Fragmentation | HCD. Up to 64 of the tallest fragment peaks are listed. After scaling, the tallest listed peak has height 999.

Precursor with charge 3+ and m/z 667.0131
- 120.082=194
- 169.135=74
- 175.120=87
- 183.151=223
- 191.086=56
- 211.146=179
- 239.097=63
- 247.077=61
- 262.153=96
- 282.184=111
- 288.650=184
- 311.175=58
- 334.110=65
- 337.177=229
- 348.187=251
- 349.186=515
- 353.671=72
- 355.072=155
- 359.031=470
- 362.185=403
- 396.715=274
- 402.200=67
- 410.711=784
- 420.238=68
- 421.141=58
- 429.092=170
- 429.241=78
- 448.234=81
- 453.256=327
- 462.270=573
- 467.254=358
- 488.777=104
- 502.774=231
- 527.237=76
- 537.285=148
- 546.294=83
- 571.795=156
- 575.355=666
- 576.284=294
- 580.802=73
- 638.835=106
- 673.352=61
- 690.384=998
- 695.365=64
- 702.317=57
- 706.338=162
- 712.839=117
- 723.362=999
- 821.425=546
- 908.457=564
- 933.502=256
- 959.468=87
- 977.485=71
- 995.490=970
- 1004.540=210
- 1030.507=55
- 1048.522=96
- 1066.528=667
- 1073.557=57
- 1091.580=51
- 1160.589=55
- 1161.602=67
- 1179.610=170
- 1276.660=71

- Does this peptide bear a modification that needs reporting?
  No, there is none to report.

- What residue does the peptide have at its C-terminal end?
  That is arginine (R).

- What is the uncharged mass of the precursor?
  Take the m/z, subtract 1.00728, multiply what remains by 3, and you get 1998.017 Da.

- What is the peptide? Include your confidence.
  PVNHQFPLASSMDLLSSR (confidence 0.99)

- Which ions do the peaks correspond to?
  immonium F (120.082) | a2 (169.135) | y1 (175.120) | internal PL-CO (183.151) | internal PL (211.146) | internal MD (247.077) | y2 (262.153) | internal PLA (282.184) | b5++ (288.650) | b3 (311.175) | internal SMD (334.110) | y3 (349.186) | b6-NH3++ (353.671) | b6++ (362.185) | b7-NH3++ (402.200) | b7++ (410.711) | a4 (420.238) | internal SSMD (421.141) | internal DLLS (429.241) | b4 (448.234) | y4 (462.270) | b8++ (467.254) | b9++ (502.774) | internal NHQF (527.237) | b10-H2O++ (537.285) | b10++ (546.294) | y5 (575.355) | b11-H2O++ (580.802) | y12++ (638.835) | y6-NH3 (673.352) | y6 (690.384) | a6 (695.365) | b6-NH3 (706.338) | b13++ (712.839) | b6 (723.362) | y7 (821.425) | y8 (908.457) | b8 (933.502) | y9-H2O (977.485) | y9 (995.490) | b9 (1004.540) | y10-H2O (1048.522) | y10 (1066.528) | b10-H2O (1073.557) | b10 (1091.580) | b11-H2O (1160.589) | y11-H2O (1161.602) | y11 (1179.610) | y12 (1276.660)

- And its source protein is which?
  Breast cancer anti-estrogen resistance protein 3 (BCAR3, O75815), residues 14 to 31.

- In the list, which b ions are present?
  b3, b4, b5, b6, b7, b8, b9, b10 and b13.